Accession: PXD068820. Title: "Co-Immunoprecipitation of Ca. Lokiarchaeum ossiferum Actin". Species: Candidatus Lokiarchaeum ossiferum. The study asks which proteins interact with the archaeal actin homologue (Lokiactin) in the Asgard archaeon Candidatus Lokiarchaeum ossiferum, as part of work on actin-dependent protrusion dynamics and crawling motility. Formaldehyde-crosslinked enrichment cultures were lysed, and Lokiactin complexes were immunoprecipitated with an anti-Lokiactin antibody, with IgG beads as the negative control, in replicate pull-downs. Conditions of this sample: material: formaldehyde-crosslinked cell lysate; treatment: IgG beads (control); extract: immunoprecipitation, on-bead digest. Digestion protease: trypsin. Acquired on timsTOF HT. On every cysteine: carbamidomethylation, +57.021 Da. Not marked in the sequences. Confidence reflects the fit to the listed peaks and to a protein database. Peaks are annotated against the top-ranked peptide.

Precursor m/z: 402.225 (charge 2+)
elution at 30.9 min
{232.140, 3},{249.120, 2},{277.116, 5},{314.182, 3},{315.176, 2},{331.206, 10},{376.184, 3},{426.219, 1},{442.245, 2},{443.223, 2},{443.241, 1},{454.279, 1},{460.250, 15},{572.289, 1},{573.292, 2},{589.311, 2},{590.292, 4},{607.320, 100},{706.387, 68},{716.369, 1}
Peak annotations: y2+ +GR 232.140 | y3+ +V 331.206 | y4+ +E 460.250 | y5+ +F 607.320 | y6+ +V 706.387 | y3-NH3+ 314.182 | y4-H2O+ 442.245 | y4-NH3+ 443.223 | y5-H2O+ 589.311 | y5-NH3+ 590.292 | FE-CO internal 249.120 | FE internal 277.116 | VFE internal 376.184
Shortlist:
- PVFEVGR 99%
Elemental formula: C37H58N10O10
Calculated mass: 802.4337 Da
Matched intensity: 96%
Bond coverage: 5 of 6
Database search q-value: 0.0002
Protein: 50S ribosomal protein L14e (NEF87_001853, A0ABY6HPX6)
Precursor neutral mass: 802.435 Da
Order not shown by the fragments: G6-R7